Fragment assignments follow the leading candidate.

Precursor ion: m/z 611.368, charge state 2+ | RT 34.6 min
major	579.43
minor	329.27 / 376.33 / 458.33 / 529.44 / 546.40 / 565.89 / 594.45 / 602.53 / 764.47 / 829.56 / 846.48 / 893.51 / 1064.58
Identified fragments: 376.33 -> y1 | 546.40 -> y3 | 329.27 -> b1 | 846.48 -> b6 | 602.53 -> p-H2O++
Best hit: (+229.16)-VEAM(+15.99)AVK(+229.16)
Confidence: highly likely, 90%
PTMs: a TMT 6/10/11-plex tag on the N-terminus, oxidation on M4 and a TMT 6/10/11-plex tag on K7 | Elemental formula: C48[13C]8H98N10[15N]2O15S | Intensity explained: 9% | Cleavages seen: 3 of 6 | Source protein: Arf-GAP with coiled-coil, ANK repeat and PH domain-containing protein 1 (ACAP1, Q15027) | Position in protein: 489-495 | Measured neutral mass: 1220.721 Da

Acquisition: The sample was taken from Homo sapiens. Sample conditions: run type: fraction series; strain: Jurkat; material: cells; health: T-cell acute lymphoblastic leukemia cell line; time: 4 hours; tmt channels: vehicle (DMSO) x3, ALV1 1 µM, ALV2 1 µM; fraction: 7. Enzymatic digestion was performed using trypsin. Instrument = Orbitrap Fusion Lumos; fragmentation = CID. Fragments were measured at unit resolution, so match them within 0.5 m/z.